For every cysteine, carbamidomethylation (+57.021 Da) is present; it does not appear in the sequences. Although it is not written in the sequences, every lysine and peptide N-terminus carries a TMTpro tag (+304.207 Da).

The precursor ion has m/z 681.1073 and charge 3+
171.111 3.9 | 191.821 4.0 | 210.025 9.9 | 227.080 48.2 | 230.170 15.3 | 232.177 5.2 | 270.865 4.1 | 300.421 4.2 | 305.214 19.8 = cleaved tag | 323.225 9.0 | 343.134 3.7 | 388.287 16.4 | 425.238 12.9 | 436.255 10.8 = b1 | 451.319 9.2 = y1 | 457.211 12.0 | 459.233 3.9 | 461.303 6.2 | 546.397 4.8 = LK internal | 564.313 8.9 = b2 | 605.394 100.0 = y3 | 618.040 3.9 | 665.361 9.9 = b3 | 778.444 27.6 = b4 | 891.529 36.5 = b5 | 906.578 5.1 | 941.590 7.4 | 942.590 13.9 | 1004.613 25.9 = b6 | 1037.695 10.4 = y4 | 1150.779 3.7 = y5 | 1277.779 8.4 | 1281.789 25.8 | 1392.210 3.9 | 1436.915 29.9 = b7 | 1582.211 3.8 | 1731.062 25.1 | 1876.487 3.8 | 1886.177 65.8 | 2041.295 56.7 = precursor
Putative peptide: MQTLILKPGK (prob. 99%)
Precursor mass error: +2.4 ppm
Share of listed intensity explained: 52%
Backbone bonds with an ion: 8 of 9
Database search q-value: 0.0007
Residues the ladder does not order: P8-G9

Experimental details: Proteins were cut into peptides with trypsin. What were the spectra measured on? Orbitrap Exploris 480. Processing: isotope clusters collapsed and converted to charge 1; other peaks left as measured.